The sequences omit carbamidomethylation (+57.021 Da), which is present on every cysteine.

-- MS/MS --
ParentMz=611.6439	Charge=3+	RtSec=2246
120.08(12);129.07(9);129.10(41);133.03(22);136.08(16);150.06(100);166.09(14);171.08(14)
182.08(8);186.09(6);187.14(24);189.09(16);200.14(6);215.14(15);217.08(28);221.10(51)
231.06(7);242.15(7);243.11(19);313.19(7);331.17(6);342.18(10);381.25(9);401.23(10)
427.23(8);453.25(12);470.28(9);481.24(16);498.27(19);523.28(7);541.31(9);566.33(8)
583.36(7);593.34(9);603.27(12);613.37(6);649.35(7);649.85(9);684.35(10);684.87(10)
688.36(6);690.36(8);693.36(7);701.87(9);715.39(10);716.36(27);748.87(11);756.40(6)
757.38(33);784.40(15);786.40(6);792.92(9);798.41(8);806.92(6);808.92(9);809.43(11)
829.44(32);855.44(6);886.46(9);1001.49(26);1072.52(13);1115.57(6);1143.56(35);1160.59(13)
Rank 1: TDTERLIGDAAKNQVAM [0.99]
Modified residues: none; Matched intensity: 55%; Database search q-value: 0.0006; Residues the ladder does not order: T1-D2, T3-R5, K12-N13
Fragment ions: 150.06 = y1, 189.09 = a2, 200.14 = int(AK), 217.08 = b2, 221.10 = y2, 243.11 = int(NQ), 342.18 = int(NQV), 470.28 = int(KNQV), 603.27 = b5, 684.35 = b13-H2O²⁺, 684.87 = y13-H2O²⁺, 688.36 = a6, 690.36 = y6, 693.36 = b13²⁺, 716.36 = b6, 748.87 = b14-NH3²⁺, 757.38 = b14²⁺, 798.41 = b15-NH3²⁺, 806.92 = b15²⁺, 808.92 = y15²⁺, 809.43 = y15²⁺ iso1, 829.44 = b7, 886.46 = b8, 1001.49 = b9, 1072.52 = b10, 1115.57 = a11, 1143.56 = b11

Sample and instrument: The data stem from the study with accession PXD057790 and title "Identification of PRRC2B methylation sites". Species: Homo sapiens. The study asks whether arginines in the RG-rich regions of the human RNA-binding protein PRRC2B are methylated. HA-tagged PRRC2B was immunoprecipitated from transfected HEK 293T cells, digested with chymotrypsin and analysed by LC-MS/MS to map methylated arginines. Recorded for this sample: strain: HEK 293T; extract: chymotrypsin digest. The enzyme used for digestion was chymotrypsin. Acquired on Q Exactive with HCD.